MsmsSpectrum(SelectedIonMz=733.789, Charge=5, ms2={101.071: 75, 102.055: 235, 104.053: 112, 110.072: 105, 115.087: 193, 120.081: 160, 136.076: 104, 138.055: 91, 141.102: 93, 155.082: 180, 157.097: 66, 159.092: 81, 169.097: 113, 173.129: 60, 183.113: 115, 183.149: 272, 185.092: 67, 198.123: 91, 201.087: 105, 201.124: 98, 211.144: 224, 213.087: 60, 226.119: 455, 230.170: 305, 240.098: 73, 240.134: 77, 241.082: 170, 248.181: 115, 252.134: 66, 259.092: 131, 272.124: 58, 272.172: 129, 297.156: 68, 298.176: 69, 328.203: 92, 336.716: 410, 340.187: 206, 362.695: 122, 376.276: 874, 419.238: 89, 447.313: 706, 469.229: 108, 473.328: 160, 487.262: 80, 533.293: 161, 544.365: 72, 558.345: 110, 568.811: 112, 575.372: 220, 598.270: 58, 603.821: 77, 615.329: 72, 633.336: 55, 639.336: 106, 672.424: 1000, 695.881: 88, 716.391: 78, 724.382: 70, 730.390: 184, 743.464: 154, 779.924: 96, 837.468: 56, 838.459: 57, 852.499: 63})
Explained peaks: no ion series assigned
Likeliest peptide: unknown
Observed mass: 3663.909 Da

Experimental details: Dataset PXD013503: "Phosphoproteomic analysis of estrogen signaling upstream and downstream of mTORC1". Material from Homo sapiens was analysed. Measured on Q Exactive.